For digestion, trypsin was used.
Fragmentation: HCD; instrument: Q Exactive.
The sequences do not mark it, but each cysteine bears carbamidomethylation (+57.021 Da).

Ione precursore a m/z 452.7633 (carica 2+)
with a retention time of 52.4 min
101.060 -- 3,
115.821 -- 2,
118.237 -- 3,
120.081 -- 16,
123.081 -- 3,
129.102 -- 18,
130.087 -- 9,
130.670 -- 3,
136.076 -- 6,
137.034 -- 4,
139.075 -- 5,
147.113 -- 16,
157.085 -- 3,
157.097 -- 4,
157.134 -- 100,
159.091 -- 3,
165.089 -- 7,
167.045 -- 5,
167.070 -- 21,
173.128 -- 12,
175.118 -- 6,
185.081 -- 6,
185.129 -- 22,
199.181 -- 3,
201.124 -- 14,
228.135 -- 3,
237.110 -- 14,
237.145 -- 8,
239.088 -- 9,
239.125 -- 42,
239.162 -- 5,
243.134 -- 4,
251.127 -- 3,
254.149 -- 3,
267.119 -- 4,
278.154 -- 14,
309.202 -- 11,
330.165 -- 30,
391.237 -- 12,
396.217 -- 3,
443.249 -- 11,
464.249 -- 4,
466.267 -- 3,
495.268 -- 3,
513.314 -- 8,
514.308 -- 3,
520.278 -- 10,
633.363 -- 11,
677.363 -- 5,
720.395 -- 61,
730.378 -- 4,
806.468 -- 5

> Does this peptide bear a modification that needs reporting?
The answer is no.

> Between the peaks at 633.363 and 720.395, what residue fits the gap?
The two peaks differ by 87.032; this matches serine (S), residue mass 87.032.

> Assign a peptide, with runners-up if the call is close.
ALSLELMK
Posterior probability: 0.99
Not ruled out: none

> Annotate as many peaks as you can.
y1-18: 129.102
y1-17: 130.087
y1: 147.113
a2: 157.134
int LS-28: 173.128
b2: 185.129
int LS: 201.124
int LE: 243.134
b3-18: 254.149
y2: 278.154
int SLE: 330.165
y3: 391.237
int LSLE: 443.249
y4: 520.278
y5: 633.363
y6: 720.395

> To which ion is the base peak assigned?
It is a2 at m/z 157.134: the first 2 residues (AL), charge 1+, minus CO.

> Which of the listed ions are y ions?
y1, y2, y3, y4, y5 and y6.

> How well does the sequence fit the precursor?
From the calculated m/z, 452.7622, an error of +2.3 ppm follows.